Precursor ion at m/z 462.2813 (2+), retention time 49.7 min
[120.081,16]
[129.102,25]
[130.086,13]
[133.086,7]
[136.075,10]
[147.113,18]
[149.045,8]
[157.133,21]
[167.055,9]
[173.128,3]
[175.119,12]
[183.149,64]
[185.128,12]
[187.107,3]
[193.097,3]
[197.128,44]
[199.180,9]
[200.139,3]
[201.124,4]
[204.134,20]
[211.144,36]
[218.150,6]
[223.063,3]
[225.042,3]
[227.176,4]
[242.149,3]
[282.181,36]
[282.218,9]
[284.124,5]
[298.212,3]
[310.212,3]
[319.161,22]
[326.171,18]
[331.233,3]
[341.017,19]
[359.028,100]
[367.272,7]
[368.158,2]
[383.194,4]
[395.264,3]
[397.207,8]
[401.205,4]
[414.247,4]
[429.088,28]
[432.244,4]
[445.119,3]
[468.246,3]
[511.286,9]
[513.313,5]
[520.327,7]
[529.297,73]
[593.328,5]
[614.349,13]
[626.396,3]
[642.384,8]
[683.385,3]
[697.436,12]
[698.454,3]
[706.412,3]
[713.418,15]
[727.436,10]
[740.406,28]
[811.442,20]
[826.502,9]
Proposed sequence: PLAIPIDGK (leaning, 80%); PLALPIDGK (doubtful, 20%)
These differ only by I and L, which have the same mass.
Neutral mass: 922.548 Da
Labelled peaks, assuming the first: 129.102 (y1-H2O) | 130.086 (y1-NH3) | 147.113 (y1) | 183.149 (a2) | 187.107 (y2-NH3) | 204.134 (y2) | 211.144 (b2) | 282.181 (b3) | 298.212 (int. LAI) | 319.161 (y3) | 326.171 (int. PID) | 367.272 (a4) | 383.194 (int. PIDG) | 395.264 (b4) | 432.244 (y4) | 511.286 (y5-H2O) | 529.297 (y5) | 642.384 (y6) | 713.418 (y7) | 826.502 (y8)

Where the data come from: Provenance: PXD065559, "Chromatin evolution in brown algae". Experimental condition: organism: Undaria pinnatifida; medium: Provasoli enriched seawater; extract: acid-extracted histones, in-gel trypsin digest; method: Orbitrap Astral, data-dependent acquisition. The peptides result from digestion with trypsin. These are HCD spectra.